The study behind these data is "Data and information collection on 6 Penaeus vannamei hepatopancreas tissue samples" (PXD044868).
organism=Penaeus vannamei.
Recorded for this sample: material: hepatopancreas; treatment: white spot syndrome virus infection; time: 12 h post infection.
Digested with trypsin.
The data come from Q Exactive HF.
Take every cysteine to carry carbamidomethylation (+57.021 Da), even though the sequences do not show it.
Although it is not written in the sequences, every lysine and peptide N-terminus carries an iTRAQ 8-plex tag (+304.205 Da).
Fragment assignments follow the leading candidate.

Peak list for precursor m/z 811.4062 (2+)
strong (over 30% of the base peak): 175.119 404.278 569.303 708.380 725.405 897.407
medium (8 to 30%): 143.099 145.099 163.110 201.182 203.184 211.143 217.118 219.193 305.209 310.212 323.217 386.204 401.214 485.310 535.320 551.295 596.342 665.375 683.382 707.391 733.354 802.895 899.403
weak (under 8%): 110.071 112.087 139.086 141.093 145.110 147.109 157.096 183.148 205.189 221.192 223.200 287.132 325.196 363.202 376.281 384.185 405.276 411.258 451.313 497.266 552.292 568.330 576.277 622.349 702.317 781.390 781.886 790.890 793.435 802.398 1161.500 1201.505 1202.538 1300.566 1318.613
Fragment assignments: y(1) at 175.119, y(3) at 401.214, y(6) at 725.405, y(6)^2+ at 363.202, b(1) at 404.278, b(2) at 535.320, b(3) at 622.349, b(5) at 897.407, y(2)-17 at 287.132, y(3)-17 at 384.185, y(6)-18 at 707.391, y(6)-17 at 708.380, y(10)-17 at 1201.505, a(1) at 376.281, p-18^2+ at 802.398, p-17^2+ at 802.895, int PAR at 325.196, int PARPE at 551.295, imm R-17 at 112.087, intact tag at 305.209
Suggested sequence: VMSCDPARPER
Probability: 0.99
Could also be: none
Modified residues: only the fixed ones
Molecular formula: C59[13C]7H112N21[15N]O21S2
Mass error: -2.5 ppm
Share of listed intensity explained: 51%
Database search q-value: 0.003
From protein: Thrombospondin-like N-terminal domain-containing protein (C7M84_002019, A0A3R7MDX3)
Protein positions: 252-262
Observed mass: 1620.798 Da
Peptide ends: one end was not made by the enzyme